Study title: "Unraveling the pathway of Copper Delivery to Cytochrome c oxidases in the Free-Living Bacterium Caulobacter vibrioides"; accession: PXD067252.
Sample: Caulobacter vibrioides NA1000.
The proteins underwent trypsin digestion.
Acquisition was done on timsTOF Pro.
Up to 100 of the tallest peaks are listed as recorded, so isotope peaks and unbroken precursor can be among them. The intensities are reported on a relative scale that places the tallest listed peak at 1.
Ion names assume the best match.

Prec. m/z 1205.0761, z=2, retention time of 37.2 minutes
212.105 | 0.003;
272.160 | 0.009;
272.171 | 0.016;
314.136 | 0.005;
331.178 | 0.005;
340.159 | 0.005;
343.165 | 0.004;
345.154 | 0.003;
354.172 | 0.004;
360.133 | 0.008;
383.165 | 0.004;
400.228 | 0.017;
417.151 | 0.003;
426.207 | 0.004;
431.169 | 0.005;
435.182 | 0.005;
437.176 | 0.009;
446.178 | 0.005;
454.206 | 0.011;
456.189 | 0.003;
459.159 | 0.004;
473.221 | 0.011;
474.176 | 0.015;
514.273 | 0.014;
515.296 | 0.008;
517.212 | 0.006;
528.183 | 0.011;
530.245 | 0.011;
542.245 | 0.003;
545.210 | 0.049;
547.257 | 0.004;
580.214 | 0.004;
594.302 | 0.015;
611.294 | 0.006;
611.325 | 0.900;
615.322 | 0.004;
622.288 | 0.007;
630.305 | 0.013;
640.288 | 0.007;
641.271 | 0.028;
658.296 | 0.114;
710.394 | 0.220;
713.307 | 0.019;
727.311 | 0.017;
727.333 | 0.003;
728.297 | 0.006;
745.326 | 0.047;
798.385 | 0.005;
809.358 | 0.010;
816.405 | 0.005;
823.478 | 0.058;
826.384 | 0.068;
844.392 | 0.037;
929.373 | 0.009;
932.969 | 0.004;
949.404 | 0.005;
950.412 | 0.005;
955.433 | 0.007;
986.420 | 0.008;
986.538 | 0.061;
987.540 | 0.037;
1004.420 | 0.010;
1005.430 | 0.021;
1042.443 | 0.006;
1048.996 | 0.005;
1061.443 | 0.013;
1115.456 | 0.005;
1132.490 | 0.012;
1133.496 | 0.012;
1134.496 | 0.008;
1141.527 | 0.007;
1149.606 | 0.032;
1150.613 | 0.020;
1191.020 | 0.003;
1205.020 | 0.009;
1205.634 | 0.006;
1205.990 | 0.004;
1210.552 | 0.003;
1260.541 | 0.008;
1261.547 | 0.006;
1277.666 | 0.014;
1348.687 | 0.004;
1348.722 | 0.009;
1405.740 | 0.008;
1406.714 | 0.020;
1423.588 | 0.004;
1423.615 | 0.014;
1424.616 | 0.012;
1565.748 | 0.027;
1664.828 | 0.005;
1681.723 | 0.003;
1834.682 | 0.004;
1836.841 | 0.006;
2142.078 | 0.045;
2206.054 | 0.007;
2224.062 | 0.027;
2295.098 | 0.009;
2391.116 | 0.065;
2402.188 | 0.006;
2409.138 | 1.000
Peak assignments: y2+ +PR 272.171; y3+ +Q 400.228; y4+ +N 514.273; y5+ +P 611.325; y6+ +V 710.394; y7+ +I 823.478; y8+ +Y 986.538; y9+ +Y 1149.606; y10+ +Q 1277.666; y11+ +A 1348.687; y12+ +G 1405.740; y13+ +C(cam) 1565.748; y14+ +V 1664.828; y16++ +IS 932.969; y19+ +QC(cam)A 2224.062; y20+ +A 2295.098; b4+ 474.176; b5+ +A 545.210; b6+ +I 658.296; b7+ +S 745.326; b8+ +V 844.392; b9+ +C(cam) 1004.420; b10+ +G 1061.443; b11+ +A 1132.490; b12+ +Q 1260.541; b13+ +Y 1423.615; y5-NH3+ 594.302; y19-H2O+ 2206.054; b5-NH3+ 528.183; b6-H2O+ 640.288; b6-NH3+ 641.271; b7-H2O+ 727.311; b7-NH3+ 728.297; b8-H2O+ 826.384; b9-H2O+ 986.420; b11-NH3+ 1115.456; b15-H2O+ 1681.723; a4+ 446.178; a6+ 630.305; a8+ 816.405; parent+ 2409.138; int(AIS) 272.160; int(PNQ) 340.159; int(AQC(cam)) 360.133; int(C(cam)GAQ) 417.151; int(AQC(cam)A) 431.169; y8+ isotope 987.540; b11+ isotope 1133.496; b11+ 2nd isotope 1134.496; y9+ isotope 1150.613; b12+ isotope 1261.547; b13+ isotope 1424.616
Putative peptide: NAQC(cam)AISVC(cam)GAQYYIVPNQPR
Posterior probability: 99%
Modified residues: carbamidomethylation on C4 and carbamidomethylation on C9 | Elemental formula: C103H161N31O32S2 | Monoisotopic mass: 2408.1365 Da | Precursor error: +0.5 ppm | Share of listed intensity explained: 88% | Backbone bonds with an ion: 18 of 20 | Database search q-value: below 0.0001 | Protein: TonB-dependent receptor (CCNA_03227, A0A0H3CB54) | Measured neutral mass: 2408.138 Da | Order not shown by the fragments: Q3-C4, P20-R21